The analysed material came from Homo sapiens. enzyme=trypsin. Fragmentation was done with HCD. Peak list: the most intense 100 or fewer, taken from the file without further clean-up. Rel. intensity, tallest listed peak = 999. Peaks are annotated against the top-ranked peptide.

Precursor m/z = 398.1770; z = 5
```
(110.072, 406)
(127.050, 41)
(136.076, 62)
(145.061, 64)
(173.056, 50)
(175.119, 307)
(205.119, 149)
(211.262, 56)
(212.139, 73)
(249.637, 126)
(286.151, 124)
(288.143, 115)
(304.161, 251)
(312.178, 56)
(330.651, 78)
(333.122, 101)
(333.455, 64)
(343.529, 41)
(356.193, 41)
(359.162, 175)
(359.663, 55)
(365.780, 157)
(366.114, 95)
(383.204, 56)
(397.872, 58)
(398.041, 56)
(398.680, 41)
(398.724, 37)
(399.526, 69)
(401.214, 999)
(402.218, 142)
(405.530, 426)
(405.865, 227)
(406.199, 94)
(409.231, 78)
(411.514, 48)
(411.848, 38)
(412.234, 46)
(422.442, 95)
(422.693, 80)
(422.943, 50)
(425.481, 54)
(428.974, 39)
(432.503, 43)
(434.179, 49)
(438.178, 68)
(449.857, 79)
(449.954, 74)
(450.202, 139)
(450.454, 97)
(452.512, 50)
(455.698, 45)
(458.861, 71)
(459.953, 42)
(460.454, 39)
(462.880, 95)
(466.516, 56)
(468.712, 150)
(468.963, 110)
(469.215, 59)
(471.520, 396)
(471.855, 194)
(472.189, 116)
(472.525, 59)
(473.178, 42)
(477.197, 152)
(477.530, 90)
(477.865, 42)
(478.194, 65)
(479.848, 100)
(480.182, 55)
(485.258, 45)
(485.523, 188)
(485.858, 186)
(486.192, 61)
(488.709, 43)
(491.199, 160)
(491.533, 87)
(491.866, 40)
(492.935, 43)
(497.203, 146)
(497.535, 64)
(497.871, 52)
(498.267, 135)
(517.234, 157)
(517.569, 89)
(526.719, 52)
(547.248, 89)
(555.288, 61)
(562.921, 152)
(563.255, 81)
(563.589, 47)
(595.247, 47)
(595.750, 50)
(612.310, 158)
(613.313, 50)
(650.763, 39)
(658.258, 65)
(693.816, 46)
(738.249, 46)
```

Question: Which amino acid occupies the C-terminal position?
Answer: The residue is arginine (R).

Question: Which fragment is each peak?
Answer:
imm H 110.072
imm Y 136.076
a2 145.061
b2 173.056
y1 175.119
y4++ 249.637
y2-H2O 286.151
y2 304.161
y3-H2O 383.204
y3 401.214
y3 iso1 402.218
y11+++ 405.530
y11+++ iso1 405.865
y11+++ iso2 406.199
b4 438.178
y13+++ 462.880
int HYGD 473.178
b14+++ 497.203
b14+++ iso1 497.535
b14+++ iso2 497.871
y4 498.267
y14+++ 517.234
y14+++ iso1 517.569
y5 555.288
y15+++ 562.921
y15+++ iso1 563.255
y15+++ iso2 563.589
y6 612.310
y6 iso1 613.313
b6 658.258
y13++ 693.816

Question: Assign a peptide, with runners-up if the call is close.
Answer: DGQHYGDDRHGHGGPPER
Reliability: 99%

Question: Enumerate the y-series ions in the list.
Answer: y1, y2, y3, y4, y5, y6, y11, y13, y14 and y15.

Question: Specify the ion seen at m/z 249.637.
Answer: m/z 249.637 represents y4++, namely the last 4 residues (PPER), charge 2+.

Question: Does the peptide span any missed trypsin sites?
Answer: 1 missed: after R9.